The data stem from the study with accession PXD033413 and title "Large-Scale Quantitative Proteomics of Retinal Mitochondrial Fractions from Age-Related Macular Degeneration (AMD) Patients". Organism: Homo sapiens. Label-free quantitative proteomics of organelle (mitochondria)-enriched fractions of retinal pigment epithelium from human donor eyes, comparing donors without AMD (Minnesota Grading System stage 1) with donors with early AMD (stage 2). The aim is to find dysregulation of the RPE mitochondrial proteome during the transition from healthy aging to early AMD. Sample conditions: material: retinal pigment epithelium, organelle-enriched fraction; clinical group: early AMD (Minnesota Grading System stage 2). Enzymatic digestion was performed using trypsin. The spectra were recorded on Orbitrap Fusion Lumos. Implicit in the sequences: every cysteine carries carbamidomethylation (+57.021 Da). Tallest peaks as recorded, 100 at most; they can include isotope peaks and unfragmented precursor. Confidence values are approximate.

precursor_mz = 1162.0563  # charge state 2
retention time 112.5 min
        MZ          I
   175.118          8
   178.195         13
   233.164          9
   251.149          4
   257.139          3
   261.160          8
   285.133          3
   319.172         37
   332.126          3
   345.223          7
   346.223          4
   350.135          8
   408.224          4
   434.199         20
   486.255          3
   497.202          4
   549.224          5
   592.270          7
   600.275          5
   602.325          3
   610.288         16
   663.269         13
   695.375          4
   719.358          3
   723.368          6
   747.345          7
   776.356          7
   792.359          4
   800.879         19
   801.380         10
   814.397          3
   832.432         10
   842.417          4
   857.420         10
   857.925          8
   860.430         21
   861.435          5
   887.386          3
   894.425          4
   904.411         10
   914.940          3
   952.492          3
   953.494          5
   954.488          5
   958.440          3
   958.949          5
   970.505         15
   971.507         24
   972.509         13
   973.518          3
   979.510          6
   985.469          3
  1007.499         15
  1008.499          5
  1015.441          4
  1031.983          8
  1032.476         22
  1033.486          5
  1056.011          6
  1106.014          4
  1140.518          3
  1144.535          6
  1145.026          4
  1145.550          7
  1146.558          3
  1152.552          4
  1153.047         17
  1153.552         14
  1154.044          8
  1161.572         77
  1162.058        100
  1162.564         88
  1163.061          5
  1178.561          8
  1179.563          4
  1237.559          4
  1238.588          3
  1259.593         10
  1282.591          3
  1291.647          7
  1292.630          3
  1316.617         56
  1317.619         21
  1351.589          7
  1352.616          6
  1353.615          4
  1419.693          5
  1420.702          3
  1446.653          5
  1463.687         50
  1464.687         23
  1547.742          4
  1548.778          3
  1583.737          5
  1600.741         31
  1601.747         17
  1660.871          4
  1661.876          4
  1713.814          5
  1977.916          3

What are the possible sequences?
IFFSDIHFGNIQQINDDGSR
Chance of being right: 99%

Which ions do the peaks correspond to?
175.118: y1, 319.172: y3, 434.199: y4, 549.224: y5, 663.269: y6, 776.356: y7, 904.411: y8, 1032.476: y9, 1145.550: y10, 1259.593: y11, 1316.617: y12, 1463.687: y13, 1600.741: y14, 800.879: y14 2+, 1713.814: y15, 857.420: y15 2+, 914.940: y16 2+, 958.440: y17 2+, 1031.983: y18 2+, 261.160: b2, 408.224: b3, 610.288: b5, 723.368: b6, 860.430: b7, 1007.499: b8, 1178.561: b10, 1291.647: b11, 1419.693: b12, 1547.742: b13, 1660.871: b14, 887.386: y8-NH3, 1015.441: y9-NH3, 1446.653: y13-NH3, 1583.737: y14-NH3, 792.359: y14-NH3 2+, 592.270: b5-H2O, 842.417: b7-H2O, 233.164: a2, 695.375: a6, 832.432: a7, 1153.047: p-H2O 2+, 1162.058: p 2+, 251.149: internal IH, 257.139: internal HF-CO, 285.133: internal HF, 332.126: internal FSD-H2O, 350.135: internal FSD, 497.202: internal FFSD, 801.380: y14 2+ M+1, 857.925: y15 2+ M+1, 861.435: b7 M+1, 958.949: y17 2+ M+1, 1008.499: b8 M+1, 1033.486: y9 M+1, 1146.558: y10 M+1, 1153.552: p-H2O 2+ M+1, 1154.044: p-H2O 2+ M+2, 1162.564: p 2+ M+1, 1163.061: p 2+ M+2, 1179.563: b10 M+1, 1317.619: y12 M+1, 1420.702: b12 M+1, 1464.687: y13 M+1, 1601.747: y14 M+1, 1661.876: b14 M+1